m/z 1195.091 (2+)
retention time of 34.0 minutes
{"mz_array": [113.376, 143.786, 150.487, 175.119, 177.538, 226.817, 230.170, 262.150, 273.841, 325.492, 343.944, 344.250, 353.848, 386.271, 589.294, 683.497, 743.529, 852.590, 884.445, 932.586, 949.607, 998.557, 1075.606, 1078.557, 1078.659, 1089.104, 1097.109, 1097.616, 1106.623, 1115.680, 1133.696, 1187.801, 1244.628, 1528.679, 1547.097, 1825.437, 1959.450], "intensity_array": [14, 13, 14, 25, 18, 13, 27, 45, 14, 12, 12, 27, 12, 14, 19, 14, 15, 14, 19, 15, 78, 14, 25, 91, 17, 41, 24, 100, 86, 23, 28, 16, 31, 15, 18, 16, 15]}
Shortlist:
1. (+229.16)-RK(+229.16)HS(+79.97)PS(+79.97)PPPPTPTESR	near certain, 98%
Monoisotopic mass: 2388.1758 Da
Explained intensity: 38%
Bond coverage: 7 of 15
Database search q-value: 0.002
From protein: SWI/SNF complex subunit SMARCC1 (SMARCC1, Q92922)
Order not shown by the fragments: H3-S6, P9-T11, P12-E14
Annotated peaks:
175.119  y1
262.150  y2
589.294  y5
884.445  y8
1078.557  y10
386.271  b1
743.529  b2
1244.628  y12-H3PO4
949.607  b4-H3PO4
852.590  a3
230.170  intact tag

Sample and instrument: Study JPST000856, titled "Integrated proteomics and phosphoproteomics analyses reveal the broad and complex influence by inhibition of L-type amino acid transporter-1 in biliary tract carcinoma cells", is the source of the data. Organism of origin: Homo sapiens. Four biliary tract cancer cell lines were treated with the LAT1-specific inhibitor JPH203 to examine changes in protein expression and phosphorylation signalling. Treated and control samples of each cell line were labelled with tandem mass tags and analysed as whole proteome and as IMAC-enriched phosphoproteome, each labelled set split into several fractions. Sample details: strain: KKU-213; material: biliary tract cancer cells; extract: IMAC phosphopeptide enrichment. The proteins had been digested by trypsin. The spectra were recorded on Q Exactive.